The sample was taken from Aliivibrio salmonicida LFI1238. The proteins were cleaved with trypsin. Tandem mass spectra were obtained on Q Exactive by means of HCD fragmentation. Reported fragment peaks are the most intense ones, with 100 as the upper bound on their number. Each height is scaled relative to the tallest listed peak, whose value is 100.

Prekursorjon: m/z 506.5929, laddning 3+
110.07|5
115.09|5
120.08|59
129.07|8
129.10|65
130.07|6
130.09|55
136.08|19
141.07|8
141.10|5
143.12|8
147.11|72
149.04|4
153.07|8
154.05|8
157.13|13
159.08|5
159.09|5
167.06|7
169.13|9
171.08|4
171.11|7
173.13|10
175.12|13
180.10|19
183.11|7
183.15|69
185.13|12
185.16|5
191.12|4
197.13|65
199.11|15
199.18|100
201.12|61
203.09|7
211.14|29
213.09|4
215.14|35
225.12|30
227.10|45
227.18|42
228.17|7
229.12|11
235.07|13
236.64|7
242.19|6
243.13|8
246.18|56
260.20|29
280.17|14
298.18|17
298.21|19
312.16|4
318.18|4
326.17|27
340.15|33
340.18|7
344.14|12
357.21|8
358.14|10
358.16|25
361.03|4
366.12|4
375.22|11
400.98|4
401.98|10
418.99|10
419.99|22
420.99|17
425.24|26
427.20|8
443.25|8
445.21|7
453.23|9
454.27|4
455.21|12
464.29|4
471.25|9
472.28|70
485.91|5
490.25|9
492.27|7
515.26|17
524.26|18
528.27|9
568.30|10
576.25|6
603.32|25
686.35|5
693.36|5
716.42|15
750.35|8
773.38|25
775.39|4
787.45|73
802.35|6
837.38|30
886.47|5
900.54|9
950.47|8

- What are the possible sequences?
  ELDIPLSM(ox)MPEVK
Probability: 95%

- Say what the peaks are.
  147.11 y1
246.18 y2
375.22 y3
472.28 y4
236.64 y4²⁺
603.32 y5
750.35 y6
837.38 y7
950.47 y8
524.26 y9²⁺
243.13 b2
358.16 b3
471.25 b4
568.30 b5
129.10 y1-H2O
130.09 y1-NH3
228.17 y2-H2O
357.21 y3-H2O
454.27 y4-H2O
773.38 y7-CH4SO
886.47 y8-CH4SO
492.27 y9-CH4SO²⁺
515.26 y9-H2O²⁺
686.35 y12-NH3²⁺
225.12 b2-H2O
340.15 b3-H2O
453.23 b4-H2O
215.14 a2
443.25 a4
280.17 int. PLS-H2O
298.18 int. PLS
326.17 int. DIP
358.14 int. MPE
366.12 int. SM(ox)M
445.21 int. PLSM(ox)
576.25 int. PLSM(ox)M

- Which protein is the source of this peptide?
  Glycerol kinase (glpK, B6ER09), residues 207 to 219.

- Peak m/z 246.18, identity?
  Ion: y2. m/z: 246.18. Corresponds to the last 2 residues (VK), charge 1+.